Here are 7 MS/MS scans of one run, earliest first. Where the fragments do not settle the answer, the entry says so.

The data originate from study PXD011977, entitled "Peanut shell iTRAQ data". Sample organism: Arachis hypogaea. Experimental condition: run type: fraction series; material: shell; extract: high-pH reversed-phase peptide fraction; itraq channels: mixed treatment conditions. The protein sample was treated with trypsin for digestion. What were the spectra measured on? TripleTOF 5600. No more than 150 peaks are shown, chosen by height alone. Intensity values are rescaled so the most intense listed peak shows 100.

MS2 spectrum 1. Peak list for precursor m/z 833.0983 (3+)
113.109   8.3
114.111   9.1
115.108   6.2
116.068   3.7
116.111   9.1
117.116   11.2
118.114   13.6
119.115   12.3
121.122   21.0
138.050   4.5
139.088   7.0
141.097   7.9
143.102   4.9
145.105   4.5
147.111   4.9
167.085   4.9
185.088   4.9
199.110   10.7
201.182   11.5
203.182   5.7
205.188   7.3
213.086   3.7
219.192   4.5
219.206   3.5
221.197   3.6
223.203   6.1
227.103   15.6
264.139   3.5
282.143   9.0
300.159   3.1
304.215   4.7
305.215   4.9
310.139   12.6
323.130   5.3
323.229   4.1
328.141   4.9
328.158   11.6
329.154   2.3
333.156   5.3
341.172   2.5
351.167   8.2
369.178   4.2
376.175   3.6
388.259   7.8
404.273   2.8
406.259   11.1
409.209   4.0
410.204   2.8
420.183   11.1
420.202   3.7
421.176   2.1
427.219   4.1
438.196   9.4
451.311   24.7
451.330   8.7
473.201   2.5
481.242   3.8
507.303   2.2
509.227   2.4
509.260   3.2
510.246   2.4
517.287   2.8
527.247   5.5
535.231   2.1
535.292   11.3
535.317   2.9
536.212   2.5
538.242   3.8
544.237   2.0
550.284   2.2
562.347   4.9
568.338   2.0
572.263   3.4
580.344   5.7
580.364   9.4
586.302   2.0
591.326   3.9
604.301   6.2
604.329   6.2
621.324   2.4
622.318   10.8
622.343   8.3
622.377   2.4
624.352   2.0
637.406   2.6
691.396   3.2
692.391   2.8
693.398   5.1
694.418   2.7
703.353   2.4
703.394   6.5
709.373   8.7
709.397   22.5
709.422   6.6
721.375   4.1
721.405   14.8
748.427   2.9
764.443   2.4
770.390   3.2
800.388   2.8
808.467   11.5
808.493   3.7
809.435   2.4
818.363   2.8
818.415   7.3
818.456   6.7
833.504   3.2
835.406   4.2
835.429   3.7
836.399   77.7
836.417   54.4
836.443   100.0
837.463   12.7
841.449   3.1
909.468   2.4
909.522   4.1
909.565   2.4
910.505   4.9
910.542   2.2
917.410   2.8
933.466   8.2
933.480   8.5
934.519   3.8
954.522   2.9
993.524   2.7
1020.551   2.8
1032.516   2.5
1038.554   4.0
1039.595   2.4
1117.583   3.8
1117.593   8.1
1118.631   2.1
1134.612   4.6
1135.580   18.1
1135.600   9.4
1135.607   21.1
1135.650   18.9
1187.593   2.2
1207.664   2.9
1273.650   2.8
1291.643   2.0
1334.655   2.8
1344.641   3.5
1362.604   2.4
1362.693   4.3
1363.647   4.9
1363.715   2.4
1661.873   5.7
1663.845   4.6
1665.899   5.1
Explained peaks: -
Peptide: none found
Observed mass: 2496.273 Da

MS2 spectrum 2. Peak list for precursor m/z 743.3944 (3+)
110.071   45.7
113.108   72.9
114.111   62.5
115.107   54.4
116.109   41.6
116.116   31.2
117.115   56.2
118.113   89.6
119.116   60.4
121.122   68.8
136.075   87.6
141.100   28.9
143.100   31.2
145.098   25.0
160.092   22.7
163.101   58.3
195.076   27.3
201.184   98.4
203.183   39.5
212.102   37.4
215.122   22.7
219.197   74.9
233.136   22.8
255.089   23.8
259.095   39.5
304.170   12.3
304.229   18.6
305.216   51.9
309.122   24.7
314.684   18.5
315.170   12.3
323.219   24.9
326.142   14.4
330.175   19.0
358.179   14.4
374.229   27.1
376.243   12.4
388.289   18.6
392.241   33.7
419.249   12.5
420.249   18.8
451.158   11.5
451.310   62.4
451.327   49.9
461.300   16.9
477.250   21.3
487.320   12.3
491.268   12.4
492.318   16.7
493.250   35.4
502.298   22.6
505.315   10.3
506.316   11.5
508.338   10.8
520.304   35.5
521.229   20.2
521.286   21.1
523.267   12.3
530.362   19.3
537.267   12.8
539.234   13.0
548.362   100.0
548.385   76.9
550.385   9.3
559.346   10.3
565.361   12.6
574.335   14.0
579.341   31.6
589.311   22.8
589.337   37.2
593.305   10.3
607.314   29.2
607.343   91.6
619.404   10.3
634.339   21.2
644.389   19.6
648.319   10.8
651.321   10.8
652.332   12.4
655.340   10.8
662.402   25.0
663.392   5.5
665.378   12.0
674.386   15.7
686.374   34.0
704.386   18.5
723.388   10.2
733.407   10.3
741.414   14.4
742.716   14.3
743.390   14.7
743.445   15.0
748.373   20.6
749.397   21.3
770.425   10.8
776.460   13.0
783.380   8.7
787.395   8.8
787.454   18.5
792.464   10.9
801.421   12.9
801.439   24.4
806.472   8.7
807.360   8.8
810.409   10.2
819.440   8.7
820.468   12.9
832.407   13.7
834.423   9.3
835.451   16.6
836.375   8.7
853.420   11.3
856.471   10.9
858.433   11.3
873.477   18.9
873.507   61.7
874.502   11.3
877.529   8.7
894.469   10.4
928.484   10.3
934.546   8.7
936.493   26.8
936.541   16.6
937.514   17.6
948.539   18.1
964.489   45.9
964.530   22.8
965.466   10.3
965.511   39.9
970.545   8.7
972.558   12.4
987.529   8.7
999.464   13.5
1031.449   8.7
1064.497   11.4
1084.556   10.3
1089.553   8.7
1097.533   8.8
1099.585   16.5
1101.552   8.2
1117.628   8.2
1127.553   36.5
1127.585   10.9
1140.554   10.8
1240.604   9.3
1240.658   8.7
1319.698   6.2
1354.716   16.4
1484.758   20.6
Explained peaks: 451.31 (y1+); 548.36 (y2+); 662.40 (y3+); 776.46 (y4+); 873.51 (y5+); 392.24 (b1+); 520.30 (b2+); 607.34 (b3+); 704.39 (b4+); 801.44 (b5+); 964.49 (b6+); 1127.55 (b7+); 1240.66 (b8+); 1354.72 (b9+); 530.36 (y2-H2O+); 856.47 (y5-NH3+); 502.30 (b2-H2O+); 686.37 (b4-H2O+); 579.34 (a3+); 537.27 (internal PYYL); 136.08 (imm(Y)); 113.11 (reporter ion); 114.11 (reporter ion); 115.11 (reporter ion); 116.11 (reporter ion); 116.12 (reporter ion); 117.12 (reporter ion); 118.11 (reporter ion); 119.12 (reporter ion); 121.12 (reporter ion); 874.50 (y5+ isotope)
Peptide: [+304.2054]-SQSPPYYLNPNNPK[+304.2054] at M+1
Confidence: low
Other possibilities: [+304.2054]-SQSPPYYLN[+0.9840]PNNPK[+304.2054] (low)
Deamidation and a 13C precursor both add about 1 Da.
Observed mass: 2227.161 Da (M+1 peak)

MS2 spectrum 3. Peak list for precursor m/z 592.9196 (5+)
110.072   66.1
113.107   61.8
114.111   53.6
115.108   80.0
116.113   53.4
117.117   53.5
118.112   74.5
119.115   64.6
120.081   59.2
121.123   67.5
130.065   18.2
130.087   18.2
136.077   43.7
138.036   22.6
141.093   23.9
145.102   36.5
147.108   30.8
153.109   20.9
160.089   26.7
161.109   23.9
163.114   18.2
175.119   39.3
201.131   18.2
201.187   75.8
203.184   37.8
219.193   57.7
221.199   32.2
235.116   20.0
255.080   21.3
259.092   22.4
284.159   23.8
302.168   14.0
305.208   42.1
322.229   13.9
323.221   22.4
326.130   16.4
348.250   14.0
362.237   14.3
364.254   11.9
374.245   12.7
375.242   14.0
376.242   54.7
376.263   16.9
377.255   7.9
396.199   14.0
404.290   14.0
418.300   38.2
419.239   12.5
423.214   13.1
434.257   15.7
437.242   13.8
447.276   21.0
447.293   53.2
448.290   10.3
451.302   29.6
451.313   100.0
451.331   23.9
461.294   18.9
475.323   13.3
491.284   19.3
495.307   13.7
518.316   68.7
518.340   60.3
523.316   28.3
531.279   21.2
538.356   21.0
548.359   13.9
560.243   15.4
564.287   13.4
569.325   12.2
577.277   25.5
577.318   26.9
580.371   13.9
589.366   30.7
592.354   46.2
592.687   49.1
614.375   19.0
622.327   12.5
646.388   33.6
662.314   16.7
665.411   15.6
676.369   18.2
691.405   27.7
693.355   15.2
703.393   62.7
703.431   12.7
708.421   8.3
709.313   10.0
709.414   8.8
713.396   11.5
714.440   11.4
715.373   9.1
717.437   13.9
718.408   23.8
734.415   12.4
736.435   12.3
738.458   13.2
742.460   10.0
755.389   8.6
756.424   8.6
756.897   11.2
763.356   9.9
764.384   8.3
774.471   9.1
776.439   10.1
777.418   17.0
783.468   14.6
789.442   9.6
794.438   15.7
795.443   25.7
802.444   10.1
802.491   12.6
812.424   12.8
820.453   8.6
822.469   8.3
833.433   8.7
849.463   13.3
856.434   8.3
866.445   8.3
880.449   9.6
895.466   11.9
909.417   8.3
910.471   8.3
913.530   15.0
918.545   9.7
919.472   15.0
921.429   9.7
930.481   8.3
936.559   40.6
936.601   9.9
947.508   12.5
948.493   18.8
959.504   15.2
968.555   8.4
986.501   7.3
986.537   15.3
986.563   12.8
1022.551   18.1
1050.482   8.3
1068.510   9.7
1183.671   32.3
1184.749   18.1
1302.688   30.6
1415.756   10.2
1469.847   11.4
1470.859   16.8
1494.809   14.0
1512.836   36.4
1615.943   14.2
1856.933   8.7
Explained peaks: 451.31 (y1+); 538.36 (y2+); 738.46 (y4+); 936.56 (y6+); 1302.69 (y9+); 1415.76 (y10+); 1512.84 (y11+); 376.24 (b1+); 447.29 (b2+); 518.32 (b3+); 589.37 (b4+); 646.39 (b5+); 703.39 (b6+); 822.47 (y5-NH3+); 918.55 (y6-H2O+); 1494.81 (y11-H2O+); 986.56 (b9-H2O+); 348.25 (a1+); 284.16 (internal VTT-H2O); 302.17 (internal VTT); 110.07 (imm(H)); 113.11 (reporter ion); 114.11 (reporter ion); 115.11 (reporter ion); 116.11 (reporter ion); 117.12 (reporter ion); 118.11 (reporter ion); 119.12 (reporter ion); 121.12 (reporter ion)
Peptide: [+304.2054]-AAAAGGVTTVVDMPLN[+0.9840]NHPTTVSK[+304.2054]
Confidence: low
Other possibilities: [+304.2054]-AAAAGGVTTVVDMPLNN[+0.9840]HPTTVSK[+304.2054] (low)
The fragments leave the site open.
Observed mass: 2959.562 Da

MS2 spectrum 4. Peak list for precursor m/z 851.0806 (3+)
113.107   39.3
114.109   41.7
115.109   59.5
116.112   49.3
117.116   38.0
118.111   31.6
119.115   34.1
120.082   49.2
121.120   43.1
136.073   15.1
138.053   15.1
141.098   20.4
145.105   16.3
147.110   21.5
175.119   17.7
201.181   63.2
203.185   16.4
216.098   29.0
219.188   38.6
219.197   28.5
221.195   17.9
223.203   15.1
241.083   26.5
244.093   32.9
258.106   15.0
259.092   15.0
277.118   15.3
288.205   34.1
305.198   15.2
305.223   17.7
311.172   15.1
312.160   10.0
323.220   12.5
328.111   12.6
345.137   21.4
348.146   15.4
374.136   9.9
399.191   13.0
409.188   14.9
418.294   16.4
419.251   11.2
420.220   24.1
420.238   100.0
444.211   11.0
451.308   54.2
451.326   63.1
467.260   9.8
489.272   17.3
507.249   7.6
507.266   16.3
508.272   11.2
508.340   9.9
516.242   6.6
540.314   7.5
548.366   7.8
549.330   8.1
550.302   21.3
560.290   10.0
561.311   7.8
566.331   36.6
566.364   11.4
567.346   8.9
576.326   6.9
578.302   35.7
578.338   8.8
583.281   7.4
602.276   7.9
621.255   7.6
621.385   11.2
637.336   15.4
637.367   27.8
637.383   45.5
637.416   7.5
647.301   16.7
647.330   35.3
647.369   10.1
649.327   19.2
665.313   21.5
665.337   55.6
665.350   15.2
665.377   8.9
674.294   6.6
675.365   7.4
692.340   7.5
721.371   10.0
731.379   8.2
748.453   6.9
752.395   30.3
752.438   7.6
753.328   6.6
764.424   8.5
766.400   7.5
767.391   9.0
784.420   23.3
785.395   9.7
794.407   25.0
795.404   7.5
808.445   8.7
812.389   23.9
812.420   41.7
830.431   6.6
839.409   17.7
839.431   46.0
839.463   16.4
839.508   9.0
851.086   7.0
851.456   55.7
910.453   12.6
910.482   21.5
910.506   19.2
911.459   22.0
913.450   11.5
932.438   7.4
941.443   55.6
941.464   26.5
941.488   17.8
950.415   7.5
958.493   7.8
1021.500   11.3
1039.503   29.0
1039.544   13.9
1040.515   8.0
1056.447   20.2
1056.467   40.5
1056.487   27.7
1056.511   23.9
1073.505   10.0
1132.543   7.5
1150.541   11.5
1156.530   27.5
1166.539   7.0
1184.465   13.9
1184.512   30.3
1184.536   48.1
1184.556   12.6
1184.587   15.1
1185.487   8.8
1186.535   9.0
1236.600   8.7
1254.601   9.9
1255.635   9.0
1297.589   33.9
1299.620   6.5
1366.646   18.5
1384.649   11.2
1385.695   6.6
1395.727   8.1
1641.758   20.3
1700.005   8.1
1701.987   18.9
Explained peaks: 451.33 (y1+); 566.33 (y2+); 637.38 (y3+); 752.40 (y4+); 839.43 (y5+); 420.22 (y5++); 910.48 (y6+); 1039.50 (y7+); 1254.60 (y9+); 420.24 (b1+); 507.27 (b2+); 578.30 (b3+); 665.34 (b4+); 812.42 (b5+); 941.44 (b6+); 1056.49 (b7+); 1184.54 (b8+); 1297.59 (b9+); 1384.65 (b10+); 1641.76 (b12+); 1021.50 (y7-H2O+); 1150.54 (y8-NH3+); 1236.60 (y9-H2O+); 560.29 (b3-H2O+); 647.33 (b4-H2O+); 794.41 (b5-H2O+); 1166.54 (b8-H2O+); 1366.65 (b10-H2O+); 550.30 (a3+); 913.45 (a6+); 1156.53 (a8+); 345.14 (internal SQE); 113.11 (reporter ion); 114.11 (reporter ion); 115.11 (reporter ion); 116.11 (reporter ion); 117.12 (reporter ion); 118.11 (reporter ion); 119.12 (reporter ion); 121.12 (reporter ion); 508.27 (b2+ isotope); 795.40 (b5-H2O+ isotope); 1040.52 (y7+ isotope)
Peptide: [+304.2054]-DSASFEN[+0.9840]QLSQEASDADK[+304.2054]
Confidence: high
Other possibilities: none in contention
Precursor mass error: +0.7 ppm
Observed mass: 2550.220 Da

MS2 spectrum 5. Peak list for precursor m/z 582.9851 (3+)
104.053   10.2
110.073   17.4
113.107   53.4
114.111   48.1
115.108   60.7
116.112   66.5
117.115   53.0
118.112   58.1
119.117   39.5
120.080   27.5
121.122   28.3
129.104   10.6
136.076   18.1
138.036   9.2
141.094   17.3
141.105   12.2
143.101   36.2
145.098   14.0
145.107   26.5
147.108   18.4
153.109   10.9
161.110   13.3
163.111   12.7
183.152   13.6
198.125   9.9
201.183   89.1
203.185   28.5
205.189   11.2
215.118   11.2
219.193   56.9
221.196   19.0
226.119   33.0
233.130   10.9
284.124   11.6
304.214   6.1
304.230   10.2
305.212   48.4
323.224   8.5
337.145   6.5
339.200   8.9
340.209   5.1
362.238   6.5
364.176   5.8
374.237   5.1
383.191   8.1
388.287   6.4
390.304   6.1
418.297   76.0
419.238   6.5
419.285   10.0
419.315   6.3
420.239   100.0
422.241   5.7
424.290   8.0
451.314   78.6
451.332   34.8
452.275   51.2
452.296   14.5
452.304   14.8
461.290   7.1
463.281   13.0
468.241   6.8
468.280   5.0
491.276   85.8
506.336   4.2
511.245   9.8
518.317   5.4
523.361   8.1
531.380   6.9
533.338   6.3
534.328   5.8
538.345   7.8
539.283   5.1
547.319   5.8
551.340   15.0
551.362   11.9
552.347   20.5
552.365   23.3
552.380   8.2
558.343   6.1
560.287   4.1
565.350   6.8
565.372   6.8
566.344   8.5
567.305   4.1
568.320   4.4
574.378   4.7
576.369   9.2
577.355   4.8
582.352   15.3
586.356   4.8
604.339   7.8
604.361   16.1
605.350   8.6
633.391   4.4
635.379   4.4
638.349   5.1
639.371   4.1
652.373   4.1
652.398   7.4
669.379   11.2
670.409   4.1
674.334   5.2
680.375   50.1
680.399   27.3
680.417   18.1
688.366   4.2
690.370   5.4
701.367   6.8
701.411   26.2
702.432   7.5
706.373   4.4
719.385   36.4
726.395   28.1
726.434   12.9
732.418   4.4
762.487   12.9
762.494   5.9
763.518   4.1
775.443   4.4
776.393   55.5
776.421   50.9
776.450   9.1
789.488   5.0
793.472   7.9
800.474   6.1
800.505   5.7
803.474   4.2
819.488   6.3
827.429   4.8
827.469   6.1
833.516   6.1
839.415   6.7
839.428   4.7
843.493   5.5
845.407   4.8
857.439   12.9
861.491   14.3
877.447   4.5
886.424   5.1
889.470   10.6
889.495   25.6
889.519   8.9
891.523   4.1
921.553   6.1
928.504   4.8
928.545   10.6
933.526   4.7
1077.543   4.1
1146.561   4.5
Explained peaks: 451.31 (y1+); 669.38 (y3+); 857.44 (y5+); 420.24 (b1+); 491.28 (b2+); 604.36 (b3+); 719.39 (b4+); 776.42 (b5+); 889.50 (b6+); 1077.54 (b8+); 652.37 (y3-NH3+); 839.43 (y5-H2O+); 586.36 (b3-H2O+); 701.37 (b4-H2O+); 1146.56 (b9-H2O+); 463.28 (a2+); 576.37 (a3+); 861.49 (a6+); 104.05 (imm(M)); 305.21 (tag ion); 113.11 (reporter ion); 114.11 (reporter ion); 115.11 (reporter ion); 116.11 (reporter ion); 117.12 (reporter ion); 118.11 (reporter ion); 119.12 (reporter ion); 121.12 (reporter ion)
Peptide: [+304.2054]-DAIDGIMGSMK[+304.2054] at M+1
Confidence: high
Other possibilities: none in contention
Observed mass: 1745.933 Da (M+1 peak)

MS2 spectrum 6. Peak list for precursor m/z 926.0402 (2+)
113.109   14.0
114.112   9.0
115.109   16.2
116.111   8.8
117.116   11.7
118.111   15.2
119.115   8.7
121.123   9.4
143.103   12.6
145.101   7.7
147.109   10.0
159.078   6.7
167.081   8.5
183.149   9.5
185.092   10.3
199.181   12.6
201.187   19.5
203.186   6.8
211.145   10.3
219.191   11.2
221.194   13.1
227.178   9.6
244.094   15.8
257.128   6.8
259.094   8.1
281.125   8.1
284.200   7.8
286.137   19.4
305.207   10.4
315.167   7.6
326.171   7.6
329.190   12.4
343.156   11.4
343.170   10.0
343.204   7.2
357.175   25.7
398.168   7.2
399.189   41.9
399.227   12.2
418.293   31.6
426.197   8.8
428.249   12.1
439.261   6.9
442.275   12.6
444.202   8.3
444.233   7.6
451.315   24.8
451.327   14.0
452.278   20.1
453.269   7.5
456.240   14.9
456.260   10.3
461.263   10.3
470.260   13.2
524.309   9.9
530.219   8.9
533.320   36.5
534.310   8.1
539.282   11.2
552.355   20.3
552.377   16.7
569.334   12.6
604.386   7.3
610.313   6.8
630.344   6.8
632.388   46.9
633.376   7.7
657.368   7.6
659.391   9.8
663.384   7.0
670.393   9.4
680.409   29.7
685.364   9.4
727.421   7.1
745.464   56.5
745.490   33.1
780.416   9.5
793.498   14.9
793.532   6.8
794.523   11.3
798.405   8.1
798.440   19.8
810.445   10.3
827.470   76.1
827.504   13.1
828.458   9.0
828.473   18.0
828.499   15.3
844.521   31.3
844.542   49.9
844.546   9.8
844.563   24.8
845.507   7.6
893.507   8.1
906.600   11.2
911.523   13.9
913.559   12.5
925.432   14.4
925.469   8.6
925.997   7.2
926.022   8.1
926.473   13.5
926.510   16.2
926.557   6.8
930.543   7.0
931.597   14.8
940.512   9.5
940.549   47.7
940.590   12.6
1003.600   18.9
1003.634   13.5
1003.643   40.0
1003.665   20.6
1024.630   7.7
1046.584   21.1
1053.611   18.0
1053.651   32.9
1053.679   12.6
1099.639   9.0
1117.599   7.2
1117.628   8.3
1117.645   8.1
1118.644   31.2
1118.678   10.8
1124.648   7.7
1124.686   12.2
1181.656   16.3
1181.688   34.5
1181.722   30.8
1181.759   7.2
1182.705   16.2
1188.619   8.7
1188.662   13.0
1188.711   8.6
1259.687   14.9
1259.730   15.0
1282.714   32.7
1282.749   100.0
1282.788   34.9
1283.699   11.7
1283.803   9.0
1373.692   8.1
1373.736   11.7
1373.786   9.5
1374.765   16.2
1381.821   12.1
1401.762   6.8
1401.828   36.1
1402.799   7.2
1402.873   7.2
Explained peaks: 827.47 (y9+); 940.55 (y10+); 1053.65 (y11+); 1124.69 (y12+); 1181.69 (y13+); 1282.75 (y14+); 1381.82 (y15+); 227.18 (b2+); 284.20 (b3+); 399.23 (b4+); 470.26 (b5+); 569.33 (b6+); 798.44 (b9+); 911.52 (b10+); 810.45 (y9-NH3+); 633.38 (y14-NH3++); 780.42 (b9-H2O+); 893.51 (b10-H2O+); 199.18 (a2+); 244.09 (internal GDA); 113.11 (reporter ion); 114.11 (reporter ion); 115.11 (reporter ion); 116.11 (reporter ion); 117.12 (reporter ion); 118.11 (reporter ion); 119.12 (reporter ion); 828.47 (y9+ isotope)
Peptide: ILGDAVTGAIIPVAVGATGR
Confidence: fairly high
Other possibilities: none in contention
Precursor mass error: +1.8 ppm
Observed mass: 1850.066 Da

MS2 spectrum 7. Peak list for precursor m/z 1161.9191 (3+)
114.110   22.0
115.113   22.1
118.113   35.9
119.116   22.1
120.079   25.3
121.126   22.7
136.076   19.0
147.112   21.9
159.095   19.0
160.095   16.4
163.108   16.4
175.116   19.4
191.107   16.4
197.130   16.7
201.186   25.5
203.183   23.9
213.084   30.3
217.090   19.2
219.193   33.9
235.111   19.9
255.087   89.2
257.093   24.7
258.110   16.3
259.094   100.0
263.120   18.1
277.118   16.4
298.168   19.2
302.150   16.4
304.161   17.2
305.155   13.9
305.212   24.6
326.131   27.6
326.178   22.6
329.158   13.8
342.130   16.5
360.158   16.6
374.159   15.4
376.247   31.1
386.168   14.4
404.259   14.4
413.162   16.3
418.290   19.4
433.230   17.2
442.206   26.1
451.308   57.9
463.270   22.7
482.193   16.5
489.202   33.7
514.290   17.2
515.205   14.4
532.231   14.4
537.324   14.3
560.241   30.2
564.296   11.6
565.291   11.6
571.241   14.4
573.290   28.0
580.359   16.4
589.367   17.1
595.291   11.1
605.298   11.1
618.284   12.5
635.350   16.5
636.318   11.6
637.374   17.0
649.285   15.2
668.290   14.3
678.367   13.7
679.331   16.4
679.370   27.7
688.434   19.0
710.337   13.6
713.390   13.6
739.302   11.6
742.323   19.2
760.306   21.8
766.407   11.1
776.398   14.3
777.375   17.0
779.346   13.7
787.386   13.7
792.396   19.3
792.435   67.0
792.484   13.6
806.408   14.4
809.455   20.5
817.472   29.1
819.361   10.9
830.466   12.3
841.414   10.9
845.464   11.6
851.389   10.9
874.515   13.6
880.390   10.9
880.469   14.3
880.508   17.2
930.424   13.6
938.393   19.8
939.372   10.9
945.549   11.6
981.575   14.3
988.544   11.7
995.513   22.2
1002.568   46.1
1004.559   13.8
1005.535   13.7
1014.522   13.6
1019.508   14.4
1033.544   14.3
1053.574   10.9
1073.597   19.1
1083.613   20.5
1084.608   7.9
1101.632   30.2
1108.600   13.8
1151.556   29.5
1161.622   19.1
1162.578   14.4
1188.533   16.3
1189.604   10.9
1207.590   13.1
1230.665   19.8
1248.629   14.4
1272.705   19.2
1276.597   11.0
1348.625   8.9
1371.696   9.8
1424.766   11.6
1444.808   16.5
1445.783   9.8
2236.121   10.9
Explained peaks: 580.36 (y2+); 809.46 (y4+); 880.51 (y5+); 995.51 (y6+); 1108.60 (y7+); 880.47 (y14++); 589.37 (b3+); 688.43 (b4+); 817.47 (b5+); 1189.60 (b9+); 792.44 (y4-NH3+); 136.08 (imm(Y)); 305.21 (tag ion); 114.11 (reporter ion); 115.11 (reporter ion); 118.11 (reporter ion); 119.12 (reporter ion)
Peptide: [+304.2054]-GLNVEGEADSWDFGVGAGFYLN[+0.9840]ATQEK[+304.2054]
Confidence: very low
Other possibilities: [+304.2054]-GLNVEGEADSWDFGVGAGFYLNATQEK[+304.2054] at M+1 (very low)
Deamidation and a 13C precursor both add about 1 Da.
Observed mass: 3482.735 Da